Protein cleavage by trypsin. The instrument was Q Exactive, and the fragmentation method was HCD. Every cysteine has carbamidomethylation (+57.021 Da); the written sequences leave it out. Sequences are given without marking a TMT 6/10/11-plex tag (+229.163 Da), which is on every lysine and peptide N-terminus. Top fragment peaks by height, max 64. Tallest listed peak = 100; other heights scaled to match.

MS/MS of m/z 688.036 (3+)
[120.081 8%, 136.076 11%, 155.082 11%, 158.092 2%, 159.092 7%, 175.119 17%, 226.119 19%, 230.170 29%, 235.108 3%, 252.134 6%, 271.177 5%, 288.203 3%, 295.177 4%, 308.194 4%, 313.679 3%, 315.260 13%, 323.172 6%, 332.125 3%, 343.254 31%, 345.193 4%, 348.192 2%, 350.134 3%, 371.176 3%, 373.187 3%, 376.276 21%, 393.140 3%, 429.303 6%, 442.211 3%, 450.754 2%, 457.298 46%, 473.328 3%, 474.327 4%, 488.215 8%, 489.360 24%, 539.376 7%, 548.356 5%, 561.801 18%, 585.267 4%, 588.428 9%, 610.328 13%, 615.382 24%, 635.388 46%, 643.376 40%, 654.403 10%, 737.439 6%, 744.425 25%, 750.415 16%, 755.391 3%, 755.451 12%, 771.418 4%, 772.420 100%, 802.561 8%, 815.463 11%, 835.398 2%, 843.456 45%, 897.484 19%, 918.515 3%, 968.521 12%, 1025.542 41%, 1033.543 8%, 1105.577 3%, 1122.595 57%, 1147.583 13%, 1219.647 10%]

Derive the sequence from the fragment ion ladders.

Precursor record: m/z 688.036 | charge 3+ | neutral mass 2061.086 Da.

Beginning at water plus a proton (19.018), read the y ions from the C-terminus:
y1 175.119: +156.101 = R
y2 288.203: +113.084 = L/I
y4 548.356: +260.153 = a mass that would fit F + L/I
y5 635.388: +87.032 = S
y6 750.415: +115.027 = D
y7 897.484: +147.069 = F
y8 968.521: +71.037 = A
y9 1025.542: +57.021 = G
y10 1122.595: +97.053 = P
y11 1219.647: +97.052 = P
Spacing between the final y ion and MH+: 842.45 = a gap that this step does not resolve

b-ion ladder, read starting at the N-terminus, from a single proton (1.007):
b1 343.254: +342.247 = L/I with the terminal +229.16
b2 457.298: +114.044 = N
b3 643.376: +186.078 = W
b4 772.420: +129.044 = E
b5 843.456: +71.036 = A

These singly charged ions give only part of the sequence: LNWEAPPGAFDS[260.153 Da]LR. Each L may be isoleucine.

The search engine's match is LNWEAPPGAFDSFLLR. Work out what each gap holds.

FL accounts for the 260.153 gap (calc. 260.152).
The peptide's calculated mass is 2061.089 Da.

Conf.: 0.99
Ion assignments:
mz,ion
175.12,y1
288.20,y2
548.36,y4
635.39,y5
750.42,y6
897.48,y7
968.52,y8
1025.54,y9
1122.60,y10
561.80,y10 2+
1219.65,y11
610.33,y11 2+
343.25,b1
457.30,b2
643.38,b3
772.42,b4
843.46,b5
158.09,y1-NH3
271.18,y2-NH3
1105.58,y10-NH3
755.39,b4-NH3
315.26,a1
429.30,a2
615.38,a3
744.43,a4
815.46,a5
155.08,internal-PG
226.12,internal-PGA
235.11,internal-SF
252.13,internal-PPG
323.17,internal-APPG
332.13,internal-FDS-H2O
348.19,internal-SFL
350.13,internal-FDS
373.19,internal-PGAF
488.22,internal-PGAFD
585.27,internal-PPGAFD
120.08,F immonium
159.09,W immonium
230.17,whole tag